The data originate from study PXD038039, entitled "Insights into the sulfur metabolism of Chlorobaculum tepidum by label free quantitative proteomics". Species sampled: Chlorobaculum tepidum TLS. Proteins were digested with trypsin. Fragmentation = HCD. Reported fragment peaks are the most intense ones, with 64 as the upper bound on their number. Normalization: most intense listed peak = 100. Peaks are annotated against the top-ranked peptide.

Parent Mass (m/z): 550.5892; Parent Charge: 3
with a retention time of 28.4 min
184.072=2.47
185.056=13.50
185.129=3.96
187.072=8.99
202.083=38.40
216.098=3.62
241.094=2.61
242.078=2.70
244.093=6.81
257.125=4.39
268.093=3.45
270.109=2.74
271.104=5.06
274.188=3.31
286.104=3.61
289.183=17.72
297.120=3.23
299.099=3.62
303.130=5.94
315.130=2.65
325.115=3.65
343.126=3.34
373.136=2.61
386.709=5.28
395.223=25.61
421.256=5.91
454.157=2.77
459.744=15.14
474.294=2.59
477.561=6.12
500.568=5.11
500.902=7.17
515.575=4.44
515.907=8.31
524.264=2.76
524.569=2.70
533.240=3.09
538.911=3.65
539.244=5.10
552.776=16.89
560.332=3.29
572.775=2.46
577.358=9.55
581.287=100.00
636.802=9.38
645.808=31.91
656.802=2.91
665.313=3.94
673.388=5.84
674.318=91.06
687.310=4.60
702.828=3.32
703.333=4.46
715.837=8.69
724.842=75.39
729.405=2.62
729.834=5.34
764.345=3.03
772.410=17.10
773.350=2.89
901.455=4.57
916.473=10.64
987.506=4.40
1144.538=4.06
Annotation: {"y2 +VR": 274.188, "y3 +F": 421.256, "y4 +R": 577.358, "y4 2+": 289.183, "y6 2+ +PD": 395.223, "y7 2+ +E": 459.744, "y8 2+ +E": 524.264, "y9 2+ +G": 552.776, "y10 2+ +G": 581.287, "y11 2+ +E": 645.808, "y12 2+ +G": 674.318, "y13 2+ +T": 724.842, "b2 +SN": 202.083, "b3 +T": 303.130, "y4-NH3": 560.332, "y6-NH3": 772.410, "y6-NH3 2+": 386.709, "y7-NH3": 901.455, "y10-NH3": 1144.538, "y10-NH3 2+": 572.775, "y11-H2O 2+": 636.802, "y12-H2O 2+": 665.313, "y13-H2O 2+": 715.837, "y14-NH3 2+": 773.350, "b2-H2O": 184.072, "b2-NH3": 185.056, "b3-NH3": 286.104, "b4-NH3": 343.126, "GE internal": 187.072, "NT internal": 216.098, "GEG internal": 244.093, "EGGE internal": 373.136}
Peptide: SNTGEGGEEPDRFVR 99%
Elemental formula: C67H104N22O27 | Theoretical neutral mass: 1648.7441 Da | Matched intensity: 80% | Bond coverage: 11 of 14 | Taxon: Chlorobaculum tepidum | Observed mass: 1648.746 Da | Residues whose order the peaks leave open: S1-N2, P10-D11, V14-R15
Likely also present: LADQAQVEVK [z=2] - b2 185.129, y4 474.294, y6 673.388, y8 916.473, y9 987.506